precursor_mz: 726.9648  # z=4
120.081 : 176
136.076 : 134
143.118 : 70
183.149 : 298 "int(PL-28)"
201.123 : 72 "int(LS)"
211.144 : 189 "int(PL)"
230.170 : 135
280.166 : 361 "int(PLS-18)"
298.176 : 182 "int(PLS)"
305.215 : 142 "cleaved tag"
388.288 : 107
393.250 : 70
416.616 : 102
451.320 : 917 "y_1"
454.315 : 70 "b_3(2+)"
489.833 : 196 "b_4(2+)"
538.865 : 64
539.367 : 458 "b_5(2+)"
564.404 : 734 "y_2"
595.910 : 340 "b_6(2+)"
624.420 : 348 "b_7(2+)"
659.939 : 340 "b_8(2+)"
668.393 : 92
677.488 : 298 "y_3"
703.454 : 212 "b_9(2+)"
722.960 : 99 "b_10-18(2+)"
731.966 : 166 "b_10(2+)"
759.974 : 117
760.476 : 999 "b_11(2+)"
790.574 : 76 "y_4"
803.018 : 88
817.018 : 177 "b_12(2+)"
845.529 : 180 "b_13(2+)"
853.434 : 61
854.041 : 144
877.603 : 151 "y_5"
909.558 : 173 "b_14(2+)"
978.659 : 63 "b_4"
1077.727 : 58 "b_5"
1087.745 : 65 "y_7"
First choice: [+304.2071]-AK[+304.2071]VAVLGASGGIGQPLSLLLK[+304.2071]
Confidence: 99%
Calculated monoisotopic mass: 2903.8357 Da
Organism: Homo sapiens
Residues the ladder does not order: A1-V3, P15-L16

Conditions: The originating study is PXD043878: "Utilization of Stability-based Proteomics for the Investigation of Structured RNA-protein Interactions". Organism(s): Homo sapiens. For digestion, trypsin was used. Acquired on Orbitrap Exploris 480 with HCD.